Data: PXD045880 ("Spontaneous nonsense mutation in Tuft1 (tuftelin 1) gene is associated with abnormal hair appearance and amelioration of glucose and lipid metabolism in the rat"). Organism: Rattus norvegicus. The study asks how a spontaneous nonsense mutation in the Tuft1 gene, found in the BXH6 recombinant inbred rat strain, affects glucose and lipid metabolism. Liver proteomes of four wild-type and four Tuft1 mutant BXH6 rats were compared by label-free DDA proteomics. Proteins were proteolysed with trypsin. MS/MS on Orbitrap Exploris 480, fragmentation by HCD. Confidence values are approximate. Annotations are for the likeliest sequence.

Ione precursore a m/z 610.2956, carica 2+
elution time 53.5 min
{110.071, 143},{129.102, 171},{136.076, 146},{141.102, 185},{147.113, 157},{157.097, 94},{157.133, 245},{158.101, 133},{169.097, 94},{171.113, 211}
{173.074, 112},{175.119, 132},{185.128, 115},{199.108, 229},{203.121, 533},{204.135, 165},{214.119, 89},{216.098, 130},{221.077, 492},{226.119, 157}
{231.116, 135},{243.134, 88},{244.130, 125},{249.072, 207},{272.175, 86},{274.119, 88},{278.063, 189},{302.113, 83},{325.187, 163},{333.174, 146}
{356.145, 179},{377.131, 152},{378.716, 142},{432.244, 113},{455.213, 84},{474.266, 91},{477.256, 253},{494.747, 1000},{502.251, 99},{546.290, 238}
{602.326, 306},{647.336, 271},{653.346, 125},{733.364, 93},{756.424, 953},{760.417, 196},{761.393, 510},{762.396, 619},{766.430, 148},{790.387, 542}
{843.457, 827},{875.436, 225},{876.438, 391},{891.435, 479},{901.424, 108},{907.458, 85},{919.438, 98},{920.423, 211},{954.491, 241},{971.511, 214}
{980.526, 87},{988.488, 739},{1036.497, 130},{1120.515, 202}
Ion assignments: y1 at 147.113, y2 at 204.135, y3 at 333.174, y4 at 432.244, y5 at 546.290, y7 at 756.424, y7(2+) at 378.716, y8 at 843.457, y9 at 971.511, y10 at 1120.515, b2 at 249.072, b3 at 377.131, y1-H2O at 129.102, y9-NH3 at 954.491, y9-H2O(2+) at 477.256, a2 at 221.077, internal PIN at 325.187
Possible sequences: {"VC(+45.99)QSPINVEGK": "99%"}
Mods: methylthio (MMTS) blocking on C2; Precursor mass error: +2.4 ppm; Explained intensity: 32%; Residues whose order the peaks leave open: P5-I6
Likely co-fragmented peptide: AIEM(+15.99)LGGELGSK (2+), giving b2 at 185.128, y7 at 647.336, y8 at 760.417, y9 at 907.458, y10 at 1036.497